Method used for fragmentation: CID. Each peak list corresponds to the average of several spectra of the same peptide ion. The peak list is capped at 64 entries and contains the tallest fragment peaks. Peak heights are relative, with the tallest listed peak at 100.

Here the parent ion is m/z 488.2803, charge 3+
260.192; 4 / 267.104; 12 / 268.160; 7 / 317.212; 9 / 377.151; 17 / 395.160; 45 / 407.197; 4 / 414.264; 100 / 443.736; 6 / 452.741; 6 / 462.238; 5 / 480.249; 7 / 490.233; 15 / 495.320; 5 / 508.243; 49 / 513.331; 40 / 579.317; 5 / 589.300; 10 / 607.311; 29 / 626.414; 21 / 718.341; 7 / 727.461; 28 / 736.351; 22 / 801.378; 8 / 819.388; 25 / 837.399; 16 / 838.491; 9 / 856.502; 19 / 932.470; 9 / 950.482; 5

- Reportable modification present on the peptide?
  The answer is no.

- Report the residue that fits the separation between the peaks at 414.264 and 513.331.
  A difference of 99.067 is observed; it matches valine (V), residue mass 99.068.

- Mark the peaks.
  - y2 +LK, 260.192
- y3 +G, 317.212
- y4 +P, 414.264
- y5 +V, 513.331
- y6 +L, 626.414
- y7 +T, 727.461
- y8 +E, 856.502
- b2 +EH, 267.104
- b3 +Q, 395.160
- b4 +I, 508.243
- b5 +V, 607.311
- b6 +E, 736.351
- b7 +T, 837.399
- b8 +L, 950.482
- y8-H2O, 838.491
- b3-H2O, 377.151
- b4-H2O, 490.233
- b5-H2O, 589.300
- b6-H2O, 718.341
- b7-H2O, 819.388
- b8-H2O, 932.470
- a4, 480.249
- a5, 579.317
- internal-PGL, 268.160

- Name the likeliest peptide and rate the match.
  EHQIVETLVPGLK, 0.99

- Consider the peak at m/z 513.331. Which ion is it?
  m/z 513.331 is assigned as y5, that is, the last 5 residues (VPGLK), charge 1+.

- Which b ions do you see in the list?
  b2, b3, b4, b5, b6, b7 and b8.

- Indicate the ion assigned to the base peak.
  The m/z 414.264 peak is y4, meaning the last 4 residues (PGLK), charge 1+.

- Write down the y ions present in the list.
  y2, y3, y4, y5, y6, y7 and y8.